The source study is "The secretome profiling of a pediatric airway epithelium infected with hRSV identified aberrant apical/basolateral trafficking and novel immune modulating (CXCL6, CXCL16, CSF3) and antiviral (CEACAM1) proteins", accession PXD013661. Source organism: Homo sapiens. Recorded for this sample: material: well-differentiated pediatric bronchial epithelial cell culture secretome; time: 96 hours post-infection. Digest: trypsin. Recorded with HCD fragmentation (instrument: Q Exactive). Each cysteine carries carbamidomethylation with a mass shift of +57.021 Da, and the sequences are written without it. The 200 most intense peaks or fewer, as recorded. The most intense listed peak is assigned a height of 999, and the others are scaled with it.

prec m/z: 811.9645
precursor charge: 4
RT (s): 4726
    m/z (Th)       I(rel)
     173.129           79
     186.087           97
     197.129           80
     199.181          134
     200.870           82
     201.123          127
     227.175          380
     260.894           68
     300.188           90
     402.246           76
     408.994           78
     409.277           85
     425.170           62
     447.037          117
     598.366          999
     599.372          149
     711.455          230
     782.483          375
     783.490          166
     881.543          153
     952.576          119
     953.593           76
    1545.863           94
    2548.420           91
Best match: LLVTVAGQVVSLAQGQQVTVDGEAVALPVAVGR (60%) or something else (40%)
Precursor neutral mass: 3243.829 Da
Annotated peaks: 173.129 VT-CO internal | 186.087 GQ internal | 197.129 PV internal | 199.181 a2 | 201.123 VT internal | 227.175 b2 | 402.246 y4 | 409.277 b4-H2O | 598.366 y6 | 599.372 y6 M+1 | 711.455 y7 | 782.483 b8 | 783.490 b8 M+1 | 881.543 b9